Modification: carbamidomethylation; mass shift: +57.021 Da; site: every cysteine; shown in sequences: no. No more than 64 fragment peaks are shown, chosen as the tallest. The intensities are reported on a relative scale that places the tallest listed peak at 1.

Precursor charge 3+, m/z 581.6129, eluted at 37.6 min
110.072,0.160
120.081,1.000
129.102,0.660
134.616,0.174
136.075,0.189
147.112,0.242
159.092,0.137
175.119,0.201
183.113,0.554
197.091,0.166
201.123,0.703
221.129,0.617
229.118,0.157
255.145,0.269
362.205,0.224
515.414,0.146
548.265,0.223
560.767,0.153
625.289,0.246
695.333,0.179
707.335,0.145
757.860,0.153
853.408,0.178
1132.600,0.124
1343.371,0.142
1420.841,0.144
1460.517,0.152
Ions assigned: 147.112: y1+ +K, 362.205: y3+ +SQ, 548.265: y5+ +AD, 695.333: y6+ +F, 707.335: y12++, 757.860: y13++ +T, 229.118: b2+ +EV, 129.102: y1-H2O+, 560.767: y10-H2O++, 625.289: b11-NH3++, 201.123: a2+, 120.081: immonium F
Candidate: EVTFQEGKEFADSQK
ID confidence: fairly confident
Modifications: none | Mass error: +0.6 ppm | Bond coverage: 6 of 14 | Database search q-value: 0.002 | Source protein: Ras-related protein Rab-17 (RAB17, Q9H0T7) | Order not fixed by the main ion series: E1-V2, F4-E9, A11-D12, S13-Q14

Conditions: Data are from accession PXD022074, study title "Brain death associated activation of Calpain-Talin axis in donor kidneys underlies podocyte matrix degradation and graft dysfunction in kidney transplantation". In terms of species, the sample is from Homo sapiens. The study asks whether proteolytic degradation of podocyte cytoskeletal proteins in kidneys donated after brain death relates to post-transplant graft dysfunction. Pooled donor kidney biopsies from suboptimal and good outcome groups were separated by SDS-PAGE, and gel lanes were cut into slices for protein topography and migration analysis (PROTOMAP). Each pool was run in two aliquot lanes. Recorded for this sample: run type: fraction series; material: kidney cortex biopsy, pooled; fraction: gel slice 19. Protein cleavage by trypsin. Instrument | Q Exactive HF.